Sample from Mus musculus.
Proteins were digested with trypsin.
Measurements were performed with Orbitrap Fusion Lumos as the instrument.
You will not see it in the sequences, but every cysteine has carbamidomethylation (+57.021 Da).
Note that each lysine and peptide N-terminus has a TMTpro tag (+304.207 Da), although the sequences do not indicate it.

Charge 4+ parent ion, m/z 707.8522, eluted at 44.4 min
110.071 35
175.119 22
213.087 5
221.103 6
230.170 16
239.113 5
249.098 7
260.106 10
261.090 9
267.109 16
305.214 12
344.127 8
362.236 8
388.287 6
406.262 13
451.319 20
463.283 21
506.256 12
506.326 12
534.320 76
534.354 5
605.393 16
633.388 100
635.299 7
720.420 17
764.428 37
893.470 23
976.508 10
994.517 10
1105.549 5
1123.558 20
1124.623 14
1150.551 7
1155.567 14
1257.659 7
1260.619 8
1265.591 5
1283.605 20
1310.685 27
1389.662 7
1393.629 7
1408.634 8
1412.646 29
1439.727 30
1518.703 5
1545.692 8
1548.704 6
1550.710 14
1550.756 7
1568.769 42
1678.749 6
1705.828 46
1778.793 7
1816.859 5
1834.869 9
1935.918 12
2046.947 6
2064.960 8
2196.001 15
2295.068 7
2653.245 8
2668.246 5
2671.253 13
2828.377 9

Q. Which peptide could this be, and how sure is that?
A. {"GTAVMETEHEEGEGKETTER": "almost certain"}

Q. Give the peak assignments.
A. 175.119 -> y1 | 506.256 -> y4 | 635.299 -> y5 | 1124.623 -> y7 | 1310.685 -> y9 | 1439.727 -> y10 | 1568.769 -> y11 | 1705.828 -> y12 | 1834.869 -> y13 | 1935.918 -> y14 | 2064.960 -> y15 | 2196.001 -> y16 | 2295.068 -> y17 | 362.236 -> b1 | 463.283 -> b2 | 534.320 -> b3 | 633.388 -> b4 | 764.428 -> b5 | 893.470 -> b6 | 994.517 -> b7 | 1123.558 -> b8 | 1260.619 -> b9 | 1389.662 -> b10 | 1518.703 -> b11 | 1550.756 -> y11-H2O | 1816.859 -> y13-H2O | 2046.947 -> y15-H2O | 976.508 -> b7-H2O | 1105.549 -> b8-H2O | 506.326 -> a3 | 605.393 -> a4 | 2828.377 -> p | 239.113 -> int EH-CO | 249.098 -> int EH-H2O | 261.090 -> int ME | 267.109 -> int EH | 720.420 -> int GKET | 110.071 -> H immonium | 305.214 -> intact tag

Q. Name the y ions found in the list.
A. y1, y4, y5, y7, y9, y10, y11, y12, y13, y14, y15, y16 and y17.

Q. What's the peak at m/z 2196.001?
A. The ion y16 accounts for m/z 2196.001: the last 16 residues (METEHEEGEGKETTER), charge 1+.